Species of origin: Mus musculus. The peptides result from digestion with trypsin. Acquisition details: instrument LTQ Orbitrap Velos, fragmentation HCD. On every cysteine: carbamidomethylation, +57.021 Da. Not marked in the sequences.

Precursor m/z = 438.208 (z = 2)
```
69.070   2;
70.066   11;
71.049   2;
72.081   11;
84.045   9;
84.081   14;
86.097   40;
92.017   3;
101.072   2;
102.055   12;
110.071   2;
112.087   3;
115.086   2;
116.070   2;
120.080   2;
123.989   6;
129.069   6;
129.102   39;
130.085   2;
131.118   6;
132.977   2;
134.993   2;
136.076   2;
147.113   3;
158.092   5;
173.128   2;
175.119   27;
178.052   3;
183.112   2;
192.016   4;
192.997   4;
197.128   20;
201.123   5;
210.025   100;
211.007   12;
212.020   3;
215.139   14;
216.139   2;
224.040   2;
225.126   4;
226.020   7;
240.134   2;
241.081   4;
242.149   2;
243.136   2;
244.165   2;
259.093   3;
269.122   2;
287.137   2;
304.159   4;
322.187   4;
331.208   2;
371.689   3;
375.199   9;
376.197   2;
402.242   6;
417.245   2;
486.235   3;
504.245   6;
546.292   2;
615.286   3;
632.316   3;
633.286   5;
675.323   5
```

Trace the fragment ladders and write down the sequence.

With a charge of 2+, the precursor at m/z 438.208 amounts to 874.401 Da as a neutral molecule.

y ladder, starting at 19.018 for water plus a proton, read from the C-terminus:
y1 175.119: +156.101 = R
y2 304.159: +129.040 = E
y3 375.199: +71.040 = A
y4 504.245: +129.046 = E
y5 633.286: +129.041 = E
MH+ - last y ion: 242.12 = a gap (could be E + L/I, or K + N, in either order)

Combined: {242.12}EEAER. These steps give only the mass of each gap.

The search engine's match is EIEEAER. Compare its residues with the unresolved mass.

EI weighs 242.127, for the gap of 242.12.
Calculated mass 874.403 Da; observed 874.401 Da.

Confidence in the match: confident
Fragment assignments: 175.119 (y1), 304.159 (y2), 375.199 (y3), 504.245 (y4), 633.286 (y5), 243.136 (b2), 158.092 (y1-NH3), 287.137 (y2-NH3), 486.235 (y4-H2O), 225.126 (b2-H2O), 102.055 (a1), 215.139 (a2), 84.045 (imm. E-H2O), 86.097 (imm. L/I), 112.087 (imm. R-NH3)